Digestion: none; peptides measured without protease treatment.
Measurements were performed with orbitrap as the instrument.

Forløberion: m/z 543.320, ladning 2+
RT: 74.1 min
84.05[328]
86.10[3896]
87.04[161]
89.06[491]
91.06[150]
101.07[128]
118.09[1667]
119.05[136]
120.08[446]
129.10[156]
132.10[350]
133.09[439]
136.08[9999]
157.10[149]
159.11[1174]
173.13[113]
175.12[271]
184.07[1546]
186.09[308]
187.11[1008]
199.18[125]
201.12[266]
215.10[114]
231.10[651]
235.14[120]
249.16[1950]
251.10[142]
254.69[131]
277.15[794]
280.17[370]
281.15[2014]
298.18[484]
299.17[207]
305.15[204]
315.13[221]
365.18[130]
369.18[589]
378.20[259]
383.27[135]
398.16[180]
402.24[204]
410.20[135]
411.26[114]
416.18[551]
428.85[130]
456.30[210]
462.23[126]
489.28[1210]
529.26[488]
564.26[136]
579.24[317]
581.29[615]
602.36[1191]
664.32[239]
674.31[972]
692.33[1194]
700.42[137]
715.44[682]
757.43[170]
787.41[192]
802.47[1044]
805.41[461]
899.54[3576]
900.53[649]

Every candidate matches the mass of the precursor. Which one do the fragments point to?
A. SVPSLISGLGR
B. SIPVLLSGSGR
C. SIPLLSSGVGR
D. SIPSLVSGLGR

A: SVPSLISGLGR.

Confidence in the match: near certain
Ion assignments: [(86.10, "imm L/I"), (899.54, "y9"), (489.28, "y5"), (602.36, "y6"), (159.11, "a2"), (802.47, "y8"), (187.11, "b2"), (715.44, "y7"), (298.18, "int(PSL)"), (280.17, "int(PSL-H2O)"), (175.12, "y1"), (402.24, "y4"), (411.26, "int(PSLI)")]